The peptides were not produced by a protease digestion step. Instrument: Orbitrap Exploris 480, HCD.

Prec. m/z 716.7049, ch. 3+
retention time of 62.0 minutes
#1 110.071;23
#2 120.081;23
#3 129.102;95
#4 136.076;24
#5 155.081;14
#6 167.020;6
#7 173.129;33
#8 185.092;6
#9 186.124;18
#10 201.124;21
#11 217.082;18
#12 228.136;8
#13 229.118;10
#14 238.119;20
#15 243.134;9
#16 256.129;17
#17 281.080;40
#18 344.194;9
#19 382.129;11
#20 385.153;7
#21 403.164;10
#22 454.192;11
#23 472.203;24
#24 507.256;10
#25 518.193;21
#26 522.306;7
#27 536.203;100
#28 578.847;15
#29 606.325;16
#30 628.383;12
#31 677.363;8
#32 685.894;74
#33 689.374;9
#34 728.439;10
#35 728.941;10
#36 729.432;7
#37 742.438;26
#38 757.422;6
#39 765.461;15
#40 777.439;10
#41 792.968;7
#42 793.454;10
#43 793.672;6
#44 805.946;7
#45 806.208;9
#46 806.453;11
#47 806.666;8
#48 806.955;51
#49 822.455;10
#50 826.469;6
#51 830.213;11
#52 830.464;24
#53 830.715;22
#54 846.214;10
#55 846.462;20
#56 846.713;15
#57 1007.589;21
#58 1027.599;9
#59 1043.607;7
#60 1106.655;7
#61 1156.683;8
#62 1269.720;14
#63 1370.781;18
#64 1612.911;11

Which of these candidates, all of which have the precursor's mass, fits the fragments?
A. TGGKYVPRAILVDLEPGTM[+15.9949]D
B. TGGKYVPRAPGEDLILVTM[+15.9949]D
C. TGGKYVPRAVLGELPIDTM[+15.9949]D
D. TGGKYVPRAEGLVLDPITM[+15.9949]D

Best fit: A

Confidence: almost certain
Peak identities: 281.080 [y(2)], 382.129 [y(3)], 536.203 [y(5)], 344.194 [b(4)], 507.256 [b(5)], 606.325 [b(6)], 1043.607 [b(10)], 522.306 [b(10)++], 1156.683 [b(11)], 578.847 [b(11)++], 628.383 [b(12)++], 1370.781 [b(13)], 685.894 [b(13)++], 742.438 [b(14)++], 1612.911 [b(15)], 806.955 [b(15)++], 217.082 [y(2)-CH4SO], 472.203 [y(5)-CH4SO], 518.193 [y(5)-H2O], 155.081 [int. PG], 186.124 [int. GK], 201.124 [int. DL-CO], 229.118 [int. DL], 238.119 [int. PGT-H2O], 243.134 [int. LE], 256.129 [int. PGT], 403.164 [int. PGTM[+15.9949]], 136.076 [imm Y]